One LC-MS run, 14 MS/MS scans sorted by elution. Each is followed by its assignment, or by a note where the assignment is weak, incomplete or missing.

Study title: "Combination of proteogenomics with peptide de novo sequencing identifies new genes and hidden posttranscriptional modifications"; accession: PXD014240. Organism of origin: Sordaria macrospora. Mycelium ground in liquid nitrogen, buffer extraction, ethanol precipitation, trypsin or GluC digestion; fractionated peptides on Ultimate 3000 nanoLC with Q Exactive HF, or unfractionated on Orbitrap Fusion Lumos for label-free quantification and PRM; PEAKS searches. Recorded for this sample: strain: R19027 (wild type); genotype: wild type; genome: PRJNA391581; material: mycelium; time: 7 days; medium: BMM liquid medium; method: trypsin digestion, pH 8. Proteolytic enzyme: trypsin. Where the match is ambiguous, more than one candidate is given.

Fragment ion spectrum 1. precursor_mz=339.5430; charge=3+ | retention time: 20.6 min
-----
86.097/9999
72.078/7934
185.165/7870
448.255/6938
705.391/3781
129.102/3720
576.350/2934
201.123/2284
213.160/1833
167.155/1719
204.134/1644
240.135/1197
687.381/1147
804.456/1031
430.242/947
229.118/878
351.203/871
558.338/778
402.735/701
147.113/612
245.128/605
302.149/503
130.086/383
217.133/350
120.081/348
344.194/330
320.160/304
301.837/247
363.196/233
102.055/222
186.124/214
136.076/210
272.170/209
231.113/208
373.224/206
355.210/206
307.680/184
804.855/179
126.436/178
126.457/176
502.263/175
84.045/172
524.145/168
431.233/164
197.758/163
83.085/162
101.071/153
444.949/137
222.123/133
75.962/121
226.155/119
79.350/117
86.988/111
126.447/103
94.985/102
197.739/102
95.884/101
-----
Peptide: VIVEKPFGK - secure, 99%
Theoretical neutral mass: 1015.6066 Da
Fragment assignments:
147.113: y1
204.134: y2
351.203: y3
448.255: y4
576.350: y5
705.391: y6
804.456: y7
402.735: y7 2+
213.160: b2
129.102: y1-H2O
130.086: y1-NH3
186.124: y2-H2O
430.242: y4-H2O
431.233: y4-NH3
687.381: y6-H2O
344.194: y6-H2O 2+
185.165: a2
201.123: int(VE-CO)
217.133: int(PF-CO)
226.155: int(KP)
229.118: int(VE)
245.128: int(PF)
302.149: int(PFG)
373.224: int(KPF)
502.263: int(EKPF)
84.045: imm(E-H2O)
86.097: imm(L/I)
102.055: imm(E)
120.081: imm(F)

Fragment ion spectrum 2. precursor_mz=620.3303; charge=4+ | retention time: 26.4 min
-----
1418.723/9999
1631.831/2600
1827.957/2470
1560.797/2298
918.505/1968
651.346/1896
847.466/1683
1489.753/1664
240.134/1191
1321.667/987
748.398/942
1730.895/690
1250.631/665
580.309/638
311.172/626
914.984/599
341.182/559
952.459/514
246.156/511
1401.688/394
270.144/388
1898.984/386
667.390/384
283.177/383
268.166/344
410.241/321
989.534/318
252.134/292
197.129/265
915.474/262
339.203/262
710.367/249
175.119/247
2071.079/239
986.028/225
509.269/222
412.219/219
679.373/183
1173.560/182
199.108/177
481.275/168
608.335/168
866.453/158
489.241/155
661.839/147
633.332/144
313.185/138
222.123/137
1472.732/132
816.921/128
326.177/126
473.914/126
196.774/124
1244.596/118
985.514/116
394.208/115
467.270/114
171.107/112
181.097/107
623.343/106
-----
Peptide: APAAPTAAPVAAAPAAARPAASHNEAR - secure, 99%
Theoretical neutral mass: 2477.2888 Da
Fragment assignments:
175.119: y1
246.156: y2
489.241: y4
952.459: y9
1250.631: y12
1321.667: y13
1418.723: y14
1489.753: y15
1560.797: y16
1631.831: y17
1730.895: y18
1827.957: y19
1898.984: y20
985.514: y21 2+
2071.079: y22
240.134: b3
311.172: b4
509.269: b6
580.309: b7
651.346: b8
748.398: b9
847.466: b10
918.505: b11
989.534: b12
1401.688: y14-NH3
1472.732: y15-NH3
222.123: b3-H2O
633.332: b8-H2O
283.177: a4
481.275: a6
181.097: int(PT-H2O)
197.129: int(PV)
199.108: int(PT)
252.134: int(APT-H2O)
268.166: int(APV)
270.144: int(APT)
313.185: int(VAAA)
339.203: int(AAPV)
341.182: int(AAPT)
410.241: int(PVAAA)
467.270: int(PAAAR)

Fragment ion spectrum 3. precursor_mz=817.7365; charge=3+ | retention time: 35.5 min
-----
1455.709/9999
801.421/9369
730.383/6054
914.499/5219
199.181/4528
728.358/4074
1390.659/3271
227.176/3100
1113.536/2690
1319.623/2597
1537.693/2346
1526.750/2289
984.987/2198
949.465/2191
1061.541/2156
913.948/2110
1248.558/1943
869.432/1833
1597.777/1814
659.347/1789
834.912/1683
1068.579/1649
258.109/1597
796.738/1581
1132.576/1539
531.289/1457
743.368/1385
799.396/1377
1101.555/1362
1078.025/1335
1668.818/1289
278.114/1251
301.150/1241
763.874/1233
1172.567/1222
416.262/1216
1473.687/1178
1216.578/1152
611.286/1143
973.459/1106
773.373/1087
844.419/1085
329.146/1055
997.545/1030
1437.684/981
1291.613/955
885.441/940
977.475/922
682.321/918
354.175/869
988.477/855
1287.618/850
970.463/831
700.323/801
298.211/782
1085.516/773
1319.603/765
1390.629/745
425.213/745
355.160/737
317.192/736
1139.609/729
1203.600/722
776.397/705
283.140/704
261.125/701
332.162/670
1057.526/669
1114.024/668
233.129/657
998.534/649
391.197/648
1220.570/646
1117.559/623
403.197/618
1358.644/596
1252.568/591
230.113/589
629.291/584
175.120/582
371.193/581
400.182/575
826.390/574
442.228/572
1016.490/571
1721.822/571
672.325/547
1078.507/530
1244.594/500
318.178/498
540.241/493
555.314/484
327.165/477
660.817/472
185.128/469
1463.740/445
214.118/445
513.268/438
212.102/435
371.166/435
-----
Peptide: VKADRDESSPYAAM(ox)LAAQDVAAR - secure, 99%
Theoretical neutral mass: 2450.1860 Da
Fragment assignments:
175.120: y1
317.192: y3
416.262: y4
531.289: y5
659.347: y6
730.383: y7
801.421: y8
914.499: y9
1061.541: y10
1132.576: y11
1463.740: y14
988.477: b9
1085.516: b10
1319.623: b12
1390.659: b13
1537.693: b14
1721.822: b16
997.545: y10-CH4SO
1068.579: y11-CH4SO
1139.609: y12-CH4SO
970.463: b9-H2O
1473.687: b14-CH4SO
1057.526: a10
332.162: int(PYA)
403.197: int(PYAA)

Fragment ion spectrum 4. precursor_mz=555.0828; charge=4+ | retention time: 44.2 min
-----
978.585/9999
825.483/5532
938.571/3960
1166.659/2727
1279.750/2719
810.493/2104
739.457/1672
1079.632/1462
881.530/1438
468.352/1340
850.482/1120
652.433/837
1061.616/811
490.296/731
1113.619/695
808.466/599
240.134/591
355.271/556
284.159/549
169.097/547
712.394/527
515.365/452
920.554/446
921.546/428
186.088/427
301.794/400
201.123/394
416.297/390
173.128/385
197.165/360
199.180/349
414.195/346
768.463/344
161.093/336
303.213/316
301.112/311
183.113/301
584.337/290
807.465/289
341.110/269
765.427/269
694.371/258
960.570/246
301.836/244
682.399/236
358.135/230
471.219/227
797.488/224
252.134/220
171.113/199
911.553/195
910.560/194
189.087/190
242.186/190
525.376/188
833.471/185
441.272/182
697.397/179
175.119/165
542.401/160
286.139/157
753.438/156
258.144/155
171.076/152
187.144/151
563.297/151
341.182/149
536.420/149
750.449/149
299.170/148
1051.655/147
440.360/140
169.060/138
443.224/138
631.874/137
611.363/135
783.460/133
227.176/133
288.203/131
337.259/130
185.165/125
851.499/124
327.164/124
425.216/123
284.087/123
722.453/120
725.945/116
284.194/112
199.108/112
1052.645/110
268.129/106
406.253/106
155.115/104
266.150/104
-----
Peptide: KLLIGQDGILSTPAASHVIRK - secure, 99%
Theoretical neutral mass: 2216.3005 Da
Fragment assignments:
303.213: y2
416.297: y3
515.365: y4
652.433: y5
739.457: y6
810.493: y7
881.530: y8
441.272: y8 2+
978.585: y9
1079.632: y10
1166.659: y11
1279.750: y12
242.186: b2
355.271: b3
468.352: b4
525.376: b5
768.463: b7
825.483: b8
938.571: b9
1051.655: b10
783.460: b16 2+
960.570: y9-H2O
1061.616: y10-H2O
631.874: y12-NH3 2+
337.259: b3-H2O
750.449: b7-H2O
807.465: b8-H2O
808.466: b8-NH3
920.554: b9-H2O
921.546: b9-NH3
611.363: b12-H2O 2+
440.360: a4
797.488: a8
161.093: int(ST-CO)
169.097: int(PA)
171.076: int(ST-H2O)
171.113: int(IG)
173.128: int(LS-CO)
183.113: int(LS-H2O)
186.088: int(GQ)
189.087: int(ST)
199.108: int(TP)
199.180: int(LL-CO)
201.123: int(LS)
227.176: int(LL)
240.134: int(PAA)
286.139: int(DGI)
299.170: int(IGQ)
301.112: int(GQD)
327.164: int(PAAS)
341.182: int(TPAA)
358.135: int(GQDG)
563.297: int(PAASHV)

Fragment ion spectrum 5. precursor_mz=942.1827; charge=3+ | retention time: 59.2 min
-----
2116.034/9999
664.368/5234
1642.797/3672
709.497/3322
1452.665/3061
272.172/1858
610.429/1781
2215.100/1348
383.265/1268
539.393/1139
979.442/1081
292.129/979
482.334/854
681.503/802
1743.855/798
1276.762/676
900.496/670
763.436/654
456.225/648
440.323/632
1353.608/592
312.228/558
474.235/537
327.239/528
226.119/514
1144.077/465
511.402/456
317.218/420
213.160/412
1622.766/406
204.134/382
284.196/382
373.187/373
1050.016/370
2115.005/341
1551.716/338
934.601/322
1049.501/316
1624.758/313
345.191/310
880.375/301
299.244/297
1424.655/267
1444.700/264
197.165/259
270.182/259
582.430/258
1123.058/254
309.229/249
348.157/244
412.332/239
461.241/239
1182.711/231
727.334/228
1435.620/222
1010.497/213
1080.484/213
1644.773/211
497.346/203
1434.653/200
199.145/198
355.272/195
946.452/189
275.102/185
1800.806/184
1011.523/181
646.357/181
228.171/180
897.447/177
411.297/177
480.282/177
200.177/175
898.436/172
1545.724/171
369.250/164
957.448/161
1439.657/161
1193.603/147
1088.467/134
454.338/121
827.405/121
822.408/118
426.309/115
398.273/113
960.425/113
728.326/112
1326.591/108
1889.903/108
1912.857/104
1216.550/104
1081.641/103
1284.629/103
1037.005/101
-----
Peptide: KVVLVAVPGAFTPTC(cam)QQQHVPSYLGK - secure, 99%
Theoretical neutral mass: 2823.5106 Da
Fragment assignments:
204.134: y2
317.218: y3
480.282: y4
664.368: y6
763.436: y7
900.496: y8
1444.700: y12
1642.797: y14
1743.855: y15
2116.034: y19
2215.100: y20
228.171: b2
327.239: b3
440.323: b4
539.393: b5
610.429: b6
709.497: b7
934.601: b10
646.357: y6-H2O
1011.523: y9-NH3
309.229: b3-H2O
200.177: a2
299.244: a3
582.430: a6
681.503: a7
199.145: int(VV)
213.160: int(VL)
226.119: int(PGA)
270.182: int(VAV)
284.196: int(LVA)
312.228: int(VVL)
348.157: int(PSY)
373.187: int(PGAF)
383.265: int(VLVA)
411.297: int(VVLV)
461.241: int(PSYL)
474.235: int(PGAFT)

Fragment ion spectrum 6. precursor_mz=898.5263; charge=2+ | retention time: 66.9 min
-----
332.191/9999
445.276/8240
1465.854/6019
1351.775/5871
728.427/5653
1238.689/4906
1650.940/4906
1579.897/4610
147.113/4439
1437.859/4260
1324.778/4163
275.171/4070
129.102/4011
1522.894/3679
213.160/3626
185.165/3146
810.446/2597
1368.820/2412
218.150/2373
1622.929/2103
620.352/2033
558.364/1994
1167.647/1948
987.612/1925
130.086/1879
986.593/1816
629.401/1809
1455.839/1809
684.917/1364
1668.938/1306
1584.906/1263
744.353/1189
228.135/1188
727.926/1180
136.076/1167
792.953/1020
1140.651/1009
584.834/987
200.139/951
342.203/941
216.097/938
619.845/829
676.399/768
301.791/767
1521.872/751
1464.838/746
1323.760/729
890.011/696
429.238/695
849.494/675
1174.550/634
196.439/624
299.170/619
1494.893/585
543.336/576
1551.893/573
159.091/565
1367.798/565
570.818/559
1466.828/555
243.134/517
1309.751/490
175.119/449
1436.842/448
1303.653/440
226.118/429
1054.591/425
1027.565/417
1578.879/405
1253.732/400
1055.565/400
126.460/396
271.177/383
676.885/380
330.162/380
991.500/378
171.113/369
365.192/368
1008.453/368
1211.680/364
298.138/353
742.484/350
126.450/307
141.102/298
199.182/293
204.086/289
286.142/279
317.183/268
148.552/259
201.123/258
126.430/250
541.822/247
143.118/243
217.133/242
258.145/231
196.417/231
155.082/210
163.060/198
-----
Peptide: VLESPQRPFLAILGGAK - secure, 99%
Theoretical neutral mass: 1795.0356 Da
Fragment assignments:
147.113: y1
218.150: y2
275.171: y3
332.191: y4
445.276: y5
558.364: y6
629.401: y7
742.484: y8
986.593: y10
1367.798: y13
727.926: y14 2+
213.160: b2
342.203: b3
429.238: b4
810.446: b7
1167.647: b10
1238.689: b11
619.845: b11 2+
1351.775: b12
676.399: b12 2+
1464.838: b13
1521.872: b14
1578.879: b15
129.102: y1-H2O
130.086: y1-NH3
200.139: y2-H2O
201.123: y2-NH3
258.145: y3-NH3
1253.732: y12-NH3
1436.842: y14-H2O
185.165: a2
890.011: prec-NH3 2+
143.118: int(LG-CO)
171.113: int(LG)
226.118: int(PQ)
228.135: int(LGG)
243.134: int(LE)
299.170: int(LGGA)

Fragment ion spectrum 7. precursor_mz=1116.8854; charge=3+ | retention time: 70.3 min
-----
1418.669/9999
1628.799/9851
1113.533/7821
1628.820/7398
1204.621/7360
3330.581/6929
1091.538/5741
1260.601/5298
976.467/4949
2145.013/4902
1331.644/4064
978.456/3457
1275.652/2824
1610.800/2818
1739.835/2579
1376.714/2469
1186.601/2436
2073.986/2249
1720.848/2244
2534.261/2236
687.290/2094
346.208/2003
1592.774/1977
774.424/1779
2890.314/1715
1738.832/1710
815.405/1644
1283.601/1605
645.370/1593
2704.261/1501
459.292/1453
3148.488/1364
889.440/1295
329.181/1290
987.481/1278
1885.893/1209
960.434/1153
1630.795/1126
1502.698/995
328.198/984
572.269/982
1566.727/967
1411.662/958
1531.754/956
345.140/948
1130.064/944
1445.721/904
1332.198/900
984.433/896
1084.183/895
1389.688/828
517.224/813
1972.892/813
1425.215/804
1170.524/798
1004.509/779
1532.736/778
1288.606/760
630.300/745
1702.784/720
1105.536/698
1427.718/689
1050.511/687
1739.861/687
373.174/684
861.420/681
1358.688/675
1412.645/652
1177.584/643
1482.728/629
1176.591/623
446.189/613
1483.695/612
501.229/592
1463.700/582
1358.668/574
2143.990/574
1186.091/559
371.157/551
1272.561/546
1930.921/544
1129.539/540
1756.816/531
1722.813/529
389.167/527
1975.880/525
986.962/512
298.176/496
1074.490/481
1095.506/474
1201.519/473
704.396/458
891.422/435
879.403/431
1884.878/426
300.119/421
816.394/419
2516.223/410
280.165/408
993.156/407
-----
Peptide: VTGDQADKYLIATSEQPISAFHSDEWLQAK - secure, 99%
Theoretical neutral mass: 3347.6310 Da
Fragment assignments:
346.208: y3
459.292: y4
645.370: y5
774.424: y6
889.440: y7
976.467: y8
1113.533: y9
1260.601: y10
1331.644: y11
1418.669: y12
1531.754: y13
1628.799: y14
1885.893: y16
986.962: y17 2+
2073.986: y18
2145.013: y19
1129.539: y20 2+
1186.091: y21 2+
2534.261: y22
3148.488: y28
373.174: b4
501.229: b5
572.269: b6
687.290: b7
815.405: b8
978.456: b9
1091.538: b10
1204.621: b11
1275.652: b12
1376.714: b13
1592.774: b15
1720.848: b16
2704.261: b25
2890.314: b26
328.198: y3-H2O
329.181: y3-NH3
1095.506: y9-H2O
1610.800: y14-H2O
1738.832: y15-H2O
1739.835: y15-NH3
1177.584: y21-NH3 2+
2516.223: y22-H2O
960.434: b9-H2O
1074.490: b10-NH3
1186.601: b11-H2O
1358.688: b13-H2O
1445.721: b14-H2O
280.165: int(PIS-H2O)
298.176: int(PIS)
345.140: int(SEQ)
389.167: int(ATSE)
446.189: int(TSEQ)

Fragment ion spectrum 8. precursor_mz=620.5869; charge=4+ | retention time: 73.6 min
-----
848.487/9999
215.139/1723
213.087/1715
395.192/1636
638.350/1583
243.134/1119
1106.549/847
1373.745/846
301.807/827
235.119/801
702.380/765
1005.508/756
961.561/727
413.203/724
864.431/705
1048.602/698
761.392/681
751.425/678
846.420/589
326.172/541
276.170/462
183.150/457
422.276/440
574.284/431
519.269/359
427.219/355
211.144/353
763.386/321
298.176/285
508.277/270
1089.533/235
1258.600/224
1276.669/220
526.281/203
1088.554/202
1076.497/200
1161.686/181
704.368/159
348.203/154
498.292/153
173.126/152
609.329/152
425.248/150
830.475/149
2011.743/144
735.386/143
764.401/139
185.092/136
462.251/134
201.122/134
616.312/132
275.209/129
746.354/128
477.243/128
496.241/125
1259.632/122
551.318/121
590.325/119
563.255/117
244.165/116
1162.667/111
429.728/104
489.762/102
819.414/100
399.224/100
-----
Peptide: LEPHINGPFTPDLSIPLSEFKK - secure, 99%
Theoretical neutral mass: 2478.3159 Da
Fragment assignments:
275.209: y2
422.276: y3
551.318: y4
638.350: y5
751.425: y6
848.487: y7
961.561: y8
1048.602: y9
1161.686: y10
1373.745: y12
243.134: b2
477.243: b4
590.325: b5
704.368: b6
761.392: b7
429.728: b8 2+
1005.508: b9
1106.549: b10
830.475: y7-H2O
1088.554: b10-H2O
1089.533: b10-NH3
215.139: a2
183.150: int(IP-CO)
185.092: int(PD-CO)
201.122: int(LS)
211.144: int(IP)
213.087: int(PD)
235.119: int(PH)
276.170: int(FK)
298.176: int(SIP)
326.172: int(PDL)
348.203: int(PHI)
413.203: int(PDLS)
427.219: int(TPDL)
519.269: int(PHING)
574.284: int(PLSEF)
702.380: int(PLSEFK)

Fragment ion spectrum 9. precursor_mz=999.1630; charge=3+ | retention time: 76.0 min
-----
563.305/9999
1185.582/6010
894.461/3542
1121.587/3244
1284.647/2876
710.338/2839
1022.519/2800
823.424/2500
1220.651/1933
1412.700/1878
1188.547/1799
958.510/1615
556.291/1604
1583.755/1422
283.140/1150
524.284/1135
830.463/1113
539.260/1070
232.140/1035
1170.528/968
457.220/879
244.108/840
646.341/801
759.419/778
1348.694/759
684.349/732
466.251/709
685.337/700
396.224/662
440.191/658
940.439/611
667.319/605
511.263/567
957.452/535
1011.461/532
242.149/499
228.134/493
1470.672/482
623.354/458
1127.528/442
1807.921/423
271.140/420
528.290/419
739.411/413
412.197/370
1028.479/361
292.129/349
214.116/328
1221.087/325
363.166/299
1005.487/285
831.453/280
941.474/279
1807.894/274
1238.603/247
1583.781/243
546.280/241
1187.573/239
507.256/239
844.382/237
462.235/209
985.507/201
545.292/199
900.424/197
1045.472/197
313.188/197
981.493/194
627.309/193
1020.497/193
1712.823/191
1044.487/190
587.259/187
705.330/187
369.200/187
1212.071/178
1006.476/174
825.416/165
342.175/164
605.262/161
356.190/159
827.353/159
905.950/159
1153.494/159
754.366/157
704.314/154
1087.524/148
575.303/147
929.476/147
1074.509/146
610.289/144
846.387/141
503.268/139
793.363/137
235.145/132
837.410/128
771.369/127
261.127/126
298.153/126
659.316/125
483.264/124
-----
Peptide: WGVNVQC(cam)LSGSPANLQVYQAIM(ox)PPHGR - secure, 99%
Theoretical neutral mass: 2994.4593 Da
Fragment assignments:
232.140: y2
369.200: y3
466.251: y4
563.305: y5
710.338: y6
823.424: y7
894.461: y8
1022.519: y9
1185.582: y10
1284.647: y11
1412.700: y12
1807.921: y16
244.108: b2
457.220: b4
556.291: b5
684.349: b6
844.382: b7
957.452: b8
1044.487: b9
1188.547: b11
1470.672: b14
1583.755: b15
546.280: y5-NH3
646.341: y6-CH4SO
830.463: y8-CH4SO
1005.487: y9-NH3
1121.587: y10-CH4SO
1220.651: y11-CH4SO
1212.071: y22-NH3 2+
440.191: b4-NH3
539.260: b5-NH3
667.319: b6-NH3
827.353: b7-NH3
940.439: b8-NH3
1170.528: b11-H2O
528.290: a5
228.134: int(VQ)
242.149: int(LQ)
261.127: int(IM(ox))
271.140: int(GVN)
283.140: int(PAN)
292.129: int(YQ)
313.188: int(VNV)
342.175: int(NVQ)
356.190: int(NLQ)
363.166: int(YQA)
396.224: int(PANL)
462.235: int(VYQA)
524.284: int(PANLQ)
623.354: int(PANLQV)

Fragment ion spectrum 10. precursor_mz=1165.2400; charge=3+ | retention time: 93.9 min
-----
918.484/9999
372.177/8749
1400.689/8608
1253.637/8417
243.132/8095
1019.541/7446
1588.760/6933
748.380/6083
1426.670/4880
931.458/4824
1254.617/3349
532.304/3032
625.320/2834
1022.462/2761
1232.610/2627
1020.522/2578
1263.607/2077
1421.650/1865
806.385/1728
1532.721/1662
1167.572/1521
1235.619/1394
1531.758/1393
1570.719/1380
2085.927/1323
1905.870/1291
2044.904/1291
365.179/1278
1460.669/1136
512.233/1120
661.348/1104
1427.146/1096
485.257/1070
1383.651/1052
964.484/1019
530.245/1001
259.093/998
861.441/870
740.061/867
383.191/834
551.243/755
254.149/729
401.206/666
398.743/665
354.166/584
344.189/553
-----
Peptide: LEELGTPGTWNHITDQIGMFSFTGLSESQVAK - probable, 90%
Theoretical neutral mass: 3492.6871 Da
Fragment assignments:
532.304: y5
661.348: y6
748.380: y7
918.484: y9
1019.541: y10
1253.637: y12
1400.689: y13
1531.758: y14
1588.760: y15
243.132: b2
372.177: b3
485.257: b4
1235.619: y12-H2O
354.166: b3-H2O
625.320: b6-H2O
1532.721: b14-NH3
259.093: int(EE)

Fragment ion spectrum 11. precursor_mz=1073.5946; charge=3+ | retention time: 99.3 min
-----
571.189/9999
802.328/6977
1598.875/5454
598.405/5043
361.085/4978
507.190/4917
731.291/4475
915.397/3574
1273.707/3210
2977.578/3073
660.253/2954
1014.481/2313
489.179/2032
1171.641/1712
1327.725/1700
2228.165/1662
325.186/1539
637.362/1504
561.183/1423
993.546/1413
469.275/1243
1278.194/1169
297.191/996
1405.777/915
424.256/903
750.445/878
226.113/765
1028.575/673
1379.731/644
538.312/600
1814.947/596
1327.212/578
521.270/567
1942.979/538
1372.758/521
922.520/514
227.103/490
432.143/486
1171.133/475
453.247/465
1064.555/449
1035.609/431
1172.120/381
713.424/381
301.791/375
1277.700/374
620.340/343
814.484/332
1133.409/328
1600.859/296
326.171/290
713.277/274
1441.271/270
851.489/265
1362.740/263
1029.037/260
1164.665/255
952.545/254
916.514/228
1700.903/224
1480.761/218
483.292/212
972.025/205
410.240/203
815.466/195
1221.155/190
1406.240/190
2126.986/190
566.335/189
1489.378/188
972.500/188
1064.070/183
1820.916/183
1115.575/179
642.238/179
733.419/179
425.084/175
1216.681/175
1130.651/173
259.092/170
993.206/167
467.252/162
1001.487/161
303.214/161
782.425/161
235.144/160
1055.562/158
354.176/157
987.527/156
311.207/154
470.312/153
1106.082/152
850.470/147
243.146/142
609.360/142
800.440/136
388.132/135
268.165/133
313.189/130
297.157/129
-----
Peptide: AGIPAGVVNVITALENTPEVGSTLTTDPVVRK - secure, 99%
Theoretical neutral mass: 3217.7558 Da
Fragment assignments:
303.214: y2
598.405: y5
713.424: y6
814.484: y7
1216.681: y11
1273.707: y12
637.362: y12 2+
1372.758: y13
1598.875: y15
850.470: y16 2+
1942.979: y18
972.025: y18 2+
1064.070: y20 2+
2228.165: y21
1171.133: y22 2+
1277.700: y24 2+
1327.212: y25 2+
2977.578: y29
993.206: y29 3+
410.240: b5
566.335: b7
1405.777: b15
1055.562: y20-NH3 2+
1106.082: y21-NH3 2+
1700.903: b18-NH3
268.165: int(GIP)
313.189: int(VVN)
325.186: int(PAGV)
326.171: int(PEV)
424.256: int(PAGVV)

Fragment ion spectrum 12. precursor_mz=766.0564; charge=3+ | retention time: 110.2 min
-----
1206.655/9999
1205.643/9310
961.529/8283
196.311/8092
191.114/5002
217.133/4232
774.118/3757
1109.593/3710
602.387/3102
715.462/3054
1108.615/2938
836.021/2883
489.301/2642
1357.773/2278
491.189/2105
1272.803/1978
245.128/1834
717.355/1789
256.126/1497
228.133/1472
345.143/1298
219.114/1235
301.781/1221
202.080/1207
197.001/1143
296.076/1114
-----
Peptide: AFDSNSITPGTPFMDILAASLK - probable, 90%
Theoretical neutral mass: 2295.1457 Da
Fragment assignments:
489.301: y5
602.387: y6
715.462: y7
961.529: y9
1108.615: y10
1205.643: y11
219.114: b2
191.114: a2
202.080: int(SN)
217.133: int(PF-CO)
245.128: int(PF)
256.126: int(TPG)
1206.655: y11 iso1

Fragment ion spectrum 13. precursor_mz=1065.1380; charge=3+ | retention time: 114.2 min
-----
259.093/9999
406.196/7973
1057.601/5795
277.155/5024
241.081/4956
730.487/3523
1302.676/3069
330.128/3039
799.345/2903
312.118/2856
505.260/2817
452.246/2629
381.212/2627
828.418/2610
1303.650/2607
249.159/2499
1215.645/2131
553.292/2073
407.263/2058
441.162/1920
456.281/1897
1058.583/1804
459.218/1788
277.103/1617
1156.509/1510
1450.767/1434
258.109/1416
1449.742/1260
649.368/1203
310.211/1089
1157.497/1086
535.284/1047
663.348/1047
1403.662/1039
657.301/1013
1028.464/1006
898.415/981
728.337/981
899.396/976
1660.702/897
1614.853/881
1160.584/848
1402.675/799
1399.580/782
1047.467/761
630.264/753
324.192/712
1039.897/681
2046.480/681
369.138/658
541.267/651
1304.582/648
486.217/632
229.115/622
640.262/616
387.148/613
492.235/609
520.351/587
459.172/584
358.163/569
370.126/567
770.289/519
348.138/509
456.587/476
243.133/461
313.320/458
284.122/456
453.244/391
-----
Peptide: LYEVPAGSLDEEVEELEEVQEEAEEAEE - uncertain, 60%
Fragment assignments:
277.103: y2
348.138: y3
277.155: b2
406.196: b3
505.260: b4
1402.675: b13
259.093: y2-H2O
330.128: y3-H2O
459.172: y4-H2O
249.159: a2
369.138: int(QEE-H2O)
387.148: int(QEE)
486.217: int(EEVQ)

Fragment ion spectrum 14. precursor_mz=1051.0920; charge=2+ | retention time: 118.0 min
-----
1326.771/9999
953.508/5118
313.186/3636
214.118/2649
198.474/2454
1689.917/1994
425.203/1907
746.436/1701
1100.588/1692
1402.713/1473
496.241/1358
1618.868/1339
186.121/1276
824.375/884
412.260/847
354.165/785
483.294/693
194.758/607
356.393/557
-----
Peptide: NVVVAYEPIWAIGTGLVATK - probable, 90%
Theoretical neutral mass: 2100.1619 Da
Fragment assignments:
746.436: y8
1326.771: y13
1618.868: y15
1689.917: y16
214.118: b2
313.186: b3
412.260: b4
483.294: b5
186.121: a2